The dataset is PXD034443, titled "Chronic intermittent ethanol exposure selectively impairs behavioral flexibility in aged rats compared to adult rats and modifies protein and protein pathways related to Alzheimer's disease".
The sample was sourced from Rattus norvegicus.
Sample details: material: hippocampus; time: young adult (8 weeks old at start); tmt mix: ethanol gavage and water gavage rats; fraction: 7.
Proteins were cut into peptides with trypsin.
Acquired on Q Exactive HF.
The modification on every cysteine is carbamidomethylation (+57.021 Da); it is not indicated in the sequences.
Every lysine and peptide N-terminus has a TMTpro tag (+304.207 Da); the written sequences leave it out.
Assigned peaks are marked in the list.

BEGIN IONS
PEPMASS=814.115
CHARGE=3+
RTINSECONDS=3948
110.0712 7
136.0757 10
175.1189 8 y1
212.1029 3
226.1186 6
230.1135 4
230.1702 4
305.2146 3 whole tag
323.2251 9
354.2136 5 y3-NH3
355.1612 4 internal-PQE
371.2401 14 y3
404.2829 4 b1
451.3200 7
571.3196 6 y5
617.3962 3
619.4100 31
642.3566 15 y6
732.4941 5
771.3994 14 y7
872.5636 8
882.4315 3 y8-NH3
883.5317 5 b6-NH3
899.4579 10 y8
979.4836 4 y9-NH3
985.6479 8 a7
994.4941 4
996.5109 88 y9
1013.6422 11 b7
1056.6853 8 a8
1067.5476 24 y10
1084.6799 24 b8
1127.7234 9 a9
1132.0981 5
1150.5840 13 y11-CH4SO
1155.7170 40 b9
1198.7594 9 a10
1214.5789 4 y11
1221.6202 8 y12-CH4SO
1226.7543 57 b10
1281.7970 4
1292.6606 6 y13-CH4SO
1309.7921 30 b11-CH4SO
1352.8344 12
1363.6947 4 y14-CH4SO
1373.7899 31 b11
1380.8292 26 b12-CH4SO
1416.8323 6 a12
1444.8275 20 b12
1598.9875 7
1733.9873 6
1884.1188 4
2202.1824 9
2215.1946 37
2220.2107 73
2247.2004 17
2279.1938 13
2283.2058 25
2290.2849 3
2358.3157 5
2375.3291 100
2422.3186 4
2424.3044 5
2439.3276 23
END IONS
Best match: VRPGSVLAAAM[+15.9949]APQEAAEPVR (confidence 0.99)
Modified residues: oxidation on M11; Chemical formula: C99[13C]7H179N29[15N]2O32S; Monoisotopic mass: 2439.3229 Da; Explained intensity: 54%; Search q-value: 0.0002; Source protein: G protein-regulated inducer of neurite outgrowth 1 (Gprin1, A0A8I6AJM0); Measured neutral mass: 2439.323 Da